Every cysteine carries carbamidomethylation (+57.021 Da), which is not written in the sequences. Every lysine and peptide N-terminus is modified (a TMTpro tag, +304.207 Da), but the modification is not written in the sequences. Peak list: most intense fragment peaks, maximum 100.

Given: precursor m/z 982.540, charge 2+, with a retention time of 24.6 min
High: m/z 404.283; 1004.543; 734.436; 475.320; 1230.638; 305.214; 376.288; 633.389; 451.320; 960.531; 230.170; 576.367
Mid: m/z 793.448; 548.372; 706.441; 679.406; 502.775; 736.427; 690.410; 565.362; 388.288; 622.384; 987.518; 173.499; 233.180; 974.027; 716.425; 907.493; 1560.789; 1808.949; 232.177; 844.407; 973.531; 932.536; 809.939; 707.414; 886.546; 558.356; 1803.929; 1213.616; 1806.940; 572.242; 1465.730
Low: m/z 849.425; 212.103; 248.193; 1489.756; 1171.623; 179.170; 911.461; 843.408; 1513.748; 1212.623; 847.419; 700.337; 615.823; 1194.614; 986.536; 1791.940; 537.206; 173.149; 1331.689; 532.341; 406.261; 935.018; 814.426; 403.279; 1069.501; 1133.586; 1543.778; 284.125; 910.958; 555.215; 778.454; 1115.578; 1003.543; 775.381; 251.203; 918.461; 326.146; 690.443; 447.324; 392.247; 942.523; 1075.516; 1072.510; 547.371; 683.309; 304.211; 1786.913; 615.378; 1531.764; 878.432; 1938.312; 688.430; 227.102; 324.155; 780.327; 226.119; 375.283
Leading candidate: VATGTPEPNGGGGNK (firm)
Mods: only the fixed ones
Matched intensity: 75%
Bond coverage: 14 of 14
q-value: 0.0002
Observed mass: 1963.065 Da
Residues the ladder does not order: none
Identified fragments: {"451.32": "y1", "565.36": "y2", "622.38": "y3", "679.41": "y4", "736.43": "y5", "793.45": "y6", "907.49": "y7", "1004.54": "y8", "502.78": "y8 2+", "1133.59": "y9", "1230.64": "y10", "615.82": "y10 2+", "1331.69": "y11", "1489.76": "y13", "1560.79": "y14", "404.28": "b1", "475.32": "b2", "576.37": "b3", "633.39": "b4", "734.44": "b5", "960.53": "b7", "1171.62": "b9", "1513.75": "b14", "987.52": "y8-NH3", "1115.58": "y9-H2O", "1212.62": "y10-H2O", "1213.62": "y10-NH3", "1543.78": "y14-NH3", "558.36": "b3-H2O", "615.38": "b4-H2O", "716.43": "b5-H2O", "942.52": "b7-H2O", "376.29": "a1", "447.32": "a2", "548.37": "a3", "706.44": "a5", "932.54": "a7", "973.53": "precursor-H2O 2+", "974.03": "precursor-NH3 2+", "212.10": "PN internal", "227.10": "PE internal", "324.16": "PEP internal", "326.15": "PNGG internal", "305.21": "tag ion"}

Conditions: The sample was taken from Rattus norvegicus. Sample details: material: whole brain. The protease used was trypsin. Acquisition details: instrument Orbitrap Fusion, fragmentation HCD.